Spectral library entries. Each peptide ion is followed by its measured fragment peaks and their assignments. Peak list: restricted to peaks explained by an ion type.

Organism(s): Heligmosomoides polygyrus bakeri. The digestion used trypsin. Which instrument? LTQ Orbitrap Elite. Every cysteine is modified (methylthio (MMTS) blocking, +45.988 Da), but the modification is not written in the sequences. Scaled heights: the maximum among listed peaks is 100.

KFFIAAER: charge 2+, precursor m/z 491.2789
- 120.080 (10.72) = imm F
- 175.118 (12.84) = y1+
- 259.145 (8.75) = b2-NH3+
- 267.149 (3.43) = internal-FF-CO
- 287.136 (1.89) = y2-NH3+
- 295.144 (4.12) = internal-FF
- 358.172 (2.19) = y3-NH3+
- 375.201 (7.21) = y3+
- 395.244 (2.27) = a3+
- 408.226 (1.57) = internal-FFI
- 423.240 (6.06) = b3+
- 429.209 (2.49) = y4-NH3+
- 446.236 (31.01) = y4+
- 482.767 (19.68) = p-NH3++
- 536.323 (2.47) = b4+
- 559.320 (33.57) = y5+
- 689.362 (1.59) = y6-NH3+
- 706.388 (100.00) = y6+
- 853.456 (83.40) = y7+
Probability correct: 99%

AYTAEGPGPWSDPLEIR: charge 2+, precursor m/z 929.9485
- 136.075 (11.81) = imm Y
- 145.096 (3.12) = internal-TA-CO
- 173.092 (9.29) = internal-TA
- 175.118 (13.94) = y1+
- 207.113 (18.24) = a2+
- 235.108 (19.93) = b2+
- 243.133 (18.01) = internal-LE
- 288.203 (20.80) = y2+
- 302.134 (10.22) = internal-TAE
- 318.144 (21.39) = b3-H2O+
- 336.155 (26.06) = b3+
- 356.220 (6.72) = internal-LEI
- 389.182 (27.49) = b4-H2O+
- 407.193 (10.07) = b4+
- 417.244 (7.71) = y3+
- 518.225 (10.24) = b5-H2O+
- 536.234 (9.43) = b5+
- 556.789 (13.38) = y9++
- 575.245 (11.44) = b6-H2O+
- 627.383 (72.80) = y5+
- 633.828 (52.40) = y11++
- 640.268 (8.45) = internal-PGPWSD
- 662.338 (44.47) = y12++
- 742.415 (13.92) = y6+
- 762.369 (5.65) = y14++
- 829.443 (28.58) = y7+
- 1112.571 (40.24) = y9+
- 1169.593 (22.18) = y10+
- 1266.645 (87.56) = y11+
- 1323.669 (100.00) = y12+
- 1452.711 (30.07) = y13+
- 1523.755 (10.70) = y14+
Probability correct: 99%

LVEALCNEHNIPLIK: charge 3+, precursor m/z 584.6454
- 110.070 (3.71) = imm H
- 130.084 (7.63) = y1-NH3+
- 147.112 (21.66) = y1+
- 185.164 (100.00) = a2+
- 211.143 (4.65) = internal-IP
- 213.159 (34.86) = b2+
- 229.118 (6.16) = internal-VE
- 260.196 (15.10) = y2+
- 300.154 (3.28) = internal-VEA
- 324.228 (4.16) = internal-IPL
- 342.204 (3.81) = b3+
- 373.280 (3.96) = y3+
- 470.324 (43.87) = y4+
- 670.348 (17.99) = y11++
- 705.864 (25.12) = y12++
- 761.377 (19.84) = y13-H2O++
- 770.383 (46.26) = y13++
- 819.922 (12.93) = y14++
- 1226.602 (14.56) = y10+
Probability correct: 99%

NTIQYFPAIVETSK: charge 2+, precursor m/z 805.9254
- 101.070 (9.09) = imm Q
- 120.080 (17.55) = imm F
- 129.101 (28.29) = y1-H2O+
- 136.075 (8.88) = imm Y
- 147.112 (18.35) = y1+
- 169.096 (3.79) = internal-PA
- 188.103 (21.98) = a2+
- 198.090 (26.95) = b2-H2O+
- 216.098 (60.14) = b2+
- 234.145 (5.75) = y2+
- 301.188 (8.41) = a3+
- 311.171 (34.20) = b3-H2O+
- 329.182 (25.46) = b3+
- 335.194 (5.72) = y3+
- 381.250 (4.00) = internal-PAIV
- 405.212 (5.38) = internal-IQY
- 422.744 (5.18) = y8++
- 440.215 (6.19) = b4-NH3+
- 457.240 (13.34) = b4+
- 464.236 (11.03) = y4+
- 510.291 (5.63) = internal-PAIVE
- 563.305 (16.43) = y5+
- 602.289 (7.22) = b5-H2O+
- 620.305 (11.01) = b5+
- 632.830 (14.16) = y11-H2O++
- 796.913 (20.09) = p-H2O++
- 844.478 (100.00) = y8+
- 991.547 (63.78) = y9+
- 1154.610 (66.97) = y10+
- 1265.644 (26.91) = y11-NH3+
- 1282.668 (55.18) = y11+
Probability correct: 99%

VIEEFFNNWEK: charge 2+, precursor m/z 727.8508
- 102.054 (1.48) = imm E
- 120.080 (8.85) = imm F
- 147.112 (5.10) = y1+
- 159.092 (1.26) = imm W
- 185.164 (100.00) = a2+
- 213.157 (46.12) = b2+
- 231.098 (4.16) = internal-EE-CO
- 241.081 (3.24) = internal-EE-H2O
- 243.133 (8.42) = internal-IE
- 259.094 (10.28) = internal-EE
- 262.118 (1.08) = internal-FN
- 276.153 (4.13) = y2+
- 342.202 (11.42) = b3+
- 372.176 (4.01) = internal-IEE
- 388.150 (3.06) = internal-EEF-H2O
- 406.160 (3.70) = internal-EEF
- 462.235 (6.95) = y3+
- 471.245 (5.73) = b4+
- 492.732 (2.32) = y7++
- 519.245 (1.33) = internal-IEEF
- 523.229 (1.04) = internal-FFNN
- 562.239 (1.01) = internal-FNNW
- 576.278 (7.83) = y4+
- 590.320 (1.14) = a5+
- 618.314 (1.21) = b5+
- 673.293 (2.92) = y5-NH3+
- 690.320 (15.03) = y5+
- 837.388 (23.21) = y6+
- 984.456 (25.95) = y7+
- 1113.498 (22.44) = y8+
- 1224.526 (8.90) = y9-H2O+
- 1242.540 (53.32) = y9+
- 1355.625 (4.01) = y10+
Probability correct: 99%